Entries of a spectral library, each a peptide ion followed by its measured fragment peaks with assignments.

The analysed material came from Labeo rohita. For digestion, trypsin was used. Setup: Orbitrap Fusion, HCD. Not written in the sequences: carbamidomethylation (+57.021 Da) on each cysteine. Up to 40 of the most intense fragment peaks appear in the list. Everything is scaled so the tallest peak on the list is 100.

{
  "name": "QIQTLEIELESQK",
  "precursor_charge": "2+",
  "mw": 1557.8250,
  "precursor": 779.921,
  "m_z": [101.070, 120.080, 129.101, 130.085, 147.111, 171.111, 173.475, 187.142, 196.143, 197.127, 214.153, 215.137, 224.137, 225.121, 242.148, 243.133, 352.194, 353.179, 362.200, 370.207, 436.217, 454.226, 491.241, 549.299, 604.324, 620.839, 650.334, 680.439, 733.365, 761.908, 770.907, 846.450, 975.487, 1088.574, 1139.631, 1142.571, 1189.611, 1240.671, 1300.645, 1317.671],
  "intensity": [19, 59, 38, 17, 34, 33, 93, 17, 24, 46, 100, 18, 20, 22, 48, 16, 24, 37, 46, 17, 41, 39, 27, 21, 27, 17, 19, 16, 37, 17, 72, 52, 74, 44, 39, 19, 63, 34, 30, 54],
  "annotation": ["a1", "", "y1-H2O", "y1-NH3", "y1", "", "", "int TL-CO", "", "int TL-H2O", "a2", "int TL", "b2-H2O", "b2-NH3", "b2", "int LE", "b3-H2O", "b3-NH3", "y3", "b3", "", "b4-NH3", "y4", "", "y5", "", "y11-H2O 2+", "", "y6", "", "precursor-H2O 2+", "y7", "y8", "y9", "", "", "y10", "", "y11-NH3", "y11"]
}
ID confidence: 0.99